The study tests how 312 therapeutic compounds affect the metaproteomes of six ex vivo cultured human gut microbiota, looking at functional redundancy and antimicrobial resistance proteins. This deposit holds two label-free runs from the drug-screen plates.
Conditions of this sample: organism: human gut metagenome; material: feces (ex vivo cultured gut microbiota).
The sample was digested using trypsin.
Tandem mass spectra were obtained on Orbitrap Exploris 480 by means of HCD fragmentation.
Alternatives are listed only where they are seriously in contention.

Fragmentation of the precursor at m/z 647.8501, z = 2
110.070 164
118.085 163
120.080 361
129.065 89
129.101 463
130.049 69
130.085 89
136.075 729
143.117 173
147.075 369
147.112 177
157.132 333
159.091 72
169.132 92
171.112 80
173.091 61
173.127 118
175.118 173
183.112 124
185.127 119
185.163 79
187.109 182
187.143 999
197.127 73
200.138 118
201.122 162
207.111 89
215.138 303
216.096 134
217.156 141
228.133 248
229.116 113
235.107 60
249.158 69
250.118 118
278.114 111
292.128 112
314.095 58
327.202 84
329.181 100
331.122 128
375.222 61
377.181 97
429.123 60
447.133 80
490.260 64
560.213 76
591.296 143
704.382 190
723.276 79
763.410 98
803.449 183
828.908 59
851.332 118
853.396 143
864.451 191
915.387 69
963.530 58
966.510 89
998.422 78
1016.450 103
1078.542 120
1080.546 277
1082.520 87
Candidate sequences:
1. TINYVITDVEK: 99%
Modified residues: none | Molecular formula: C58H95N13O20 | Calculated monoisotopic mass: 1293.6816 Da | Precursor mass error: +3.1 ppm | Bond coverage: 7 of 10 | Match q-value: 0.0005 | Precursor neutral mass: 1293.686 Da | Stretches of unproven order: T1-I2, T7-D8, V9-E10
Explained peaks: 129.101 y1-H2O | 130.085 y1-NH3 | 136.075 imm. Y | 147.112 y1 | 187.143 a2 | 197.127 b2-H2O | 215.138 b2 | 329.181 b3 | 375.222 y3 | 377.181 int(NYV) | 591.296 y5 | 704.382 y6 | 803.449 y7 | 966.510 y8 | 1080.546 y9